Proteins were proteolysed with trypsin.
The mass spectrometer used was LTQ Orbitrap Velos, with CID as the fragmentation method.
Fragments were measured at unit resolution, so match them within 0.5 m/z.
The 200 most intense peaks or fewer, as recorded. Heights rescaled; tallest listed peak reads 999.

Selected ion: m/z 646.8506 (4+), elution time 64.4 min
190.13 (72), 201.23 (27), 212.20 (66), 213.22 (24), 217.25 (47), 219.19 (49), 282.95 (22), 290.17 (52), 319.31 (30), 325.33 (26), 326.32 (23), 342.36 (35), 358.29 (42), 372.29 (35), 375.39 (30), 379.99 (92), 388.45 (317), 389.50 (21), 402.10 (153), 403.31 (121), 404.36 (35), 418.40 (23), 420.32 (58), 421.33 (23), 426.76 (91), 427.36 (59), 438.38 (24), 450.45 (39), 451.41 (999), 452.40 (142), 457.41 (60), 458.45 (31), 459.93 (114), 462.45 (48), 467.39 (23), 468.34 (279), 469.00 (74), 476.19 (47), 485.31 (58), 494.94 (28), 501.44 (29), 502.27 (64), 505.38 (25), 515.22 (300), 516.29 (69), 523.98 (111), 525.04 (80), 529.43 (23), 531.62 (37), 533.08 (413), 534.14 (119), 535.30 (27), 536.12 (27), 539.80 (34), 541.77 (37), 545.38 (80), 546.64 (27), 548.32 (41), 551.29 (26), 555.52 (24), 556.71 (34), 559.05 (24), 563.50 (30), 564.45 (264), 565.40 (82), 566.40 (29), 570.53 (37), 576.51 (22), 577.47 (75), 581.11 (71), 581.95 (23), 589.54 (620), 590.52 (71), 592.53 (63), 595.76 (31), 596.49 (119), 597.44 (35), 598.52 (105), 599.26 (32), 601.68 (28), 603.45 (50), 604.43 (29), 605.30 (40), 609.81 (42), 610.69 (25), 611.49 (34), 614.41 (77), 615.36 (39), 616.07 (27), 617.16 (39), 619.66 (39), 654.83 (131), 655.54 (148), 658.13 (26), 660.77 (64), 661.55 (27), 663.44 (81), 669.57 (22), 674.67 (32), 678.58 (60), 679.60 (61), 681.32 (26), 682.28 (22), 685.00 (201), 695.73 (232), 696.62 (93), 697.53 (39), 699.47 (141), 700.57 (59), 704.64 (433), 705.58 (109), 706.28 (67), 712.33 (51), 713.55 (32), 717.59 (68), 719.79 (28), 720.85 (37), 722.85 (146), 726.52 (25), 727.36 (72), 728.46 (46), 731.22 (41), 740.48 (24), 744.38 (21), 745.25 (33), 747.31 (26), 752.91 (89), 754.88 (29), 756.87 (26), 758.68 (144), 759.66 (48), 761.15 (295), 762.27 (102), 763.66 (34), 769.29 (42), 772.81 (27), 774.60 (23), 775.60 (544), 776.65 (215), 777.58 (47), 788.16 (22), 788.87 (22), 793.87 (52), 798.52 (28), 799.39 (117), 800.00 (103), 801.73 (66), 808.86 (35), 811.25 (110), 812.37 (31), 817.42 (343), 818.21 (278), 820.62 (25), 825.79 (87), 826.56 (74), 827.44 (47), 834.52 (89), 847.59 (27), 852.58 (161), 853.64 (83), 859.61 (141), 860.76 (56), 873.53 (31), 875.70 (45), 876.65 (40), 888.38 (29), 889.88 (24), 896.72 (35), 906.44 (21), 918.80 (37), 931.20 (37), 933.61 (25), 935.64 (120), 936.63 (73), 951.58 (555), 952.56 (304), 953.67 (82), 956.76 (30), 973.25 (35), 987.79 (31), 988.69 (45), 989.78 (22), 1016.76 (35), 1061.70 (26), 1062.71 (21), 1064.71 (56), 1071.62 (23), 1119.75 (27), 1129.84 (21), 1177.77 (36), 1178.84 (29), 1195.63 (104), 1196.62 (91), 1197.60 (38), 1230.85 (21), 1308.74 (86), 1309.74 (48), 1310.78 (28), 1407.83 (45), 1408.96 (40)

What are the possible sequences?
  (+42.01)-M(+15.99)ETLYRVPFLVLEC(+57.02)PNLK(+304.21) | secure

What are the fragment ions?
190.13 -> b1 | 388.45 -> y4²⁺ | 420.32 -> b3 | 426.76 -> b6²⁺ | 451.41 -> y1 | 452.40 -> y1 isotope | 468.34 -> y5²⁺ | 515.22 -> b4-H2O | 516.29 -> b4-H2O isotope | 533.08 -> y6²⁺ | 564.45 -> y2 | 565.40 -> y2 isotope | 589.54 -> y7²⁺ or b9-H2O²⁺ | 598.52 -> b9²⁺ | 654.83 -> b10²⁺ | 678.58 -> y3 | 685.00 -> y14³⁺ | 695.73 -> y9²⁺ or b11-H2O²⁺ | 704.64 -> b11²⁺ | 722.85 -> y15³⁺ | 761.15 -> b12²⁺ | 775.60 -> y4 | 776.65 -> y4 isotope | 799.39 -> y17³⁺ | 817.42 -> y11²⁺ | 825.79 -> b13²⁺ | 834.52 -> b6-H2O | 852.58 -> b6 | 853.64 -> b6 isotope | 935.64 -> y5 | 936.63 -> y5 isotope | 951.58 -> b7 | 952.56 -> b7 isotope | 1064.71 -> y6 | 1177.77 -> y7 | 1178.84 -> y7 isotope | 1195.63 -> b9 | 1196.62 -> b9 isotope | 1308.74 -> b10 | 1309.74 -> b10 isotope | 1407.83 -> b11 | 1408.96 -> b11 isotope

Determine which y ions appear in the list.
y1, y2, y3, y4, y5, y6, y7, y11, y14, y15 and y17.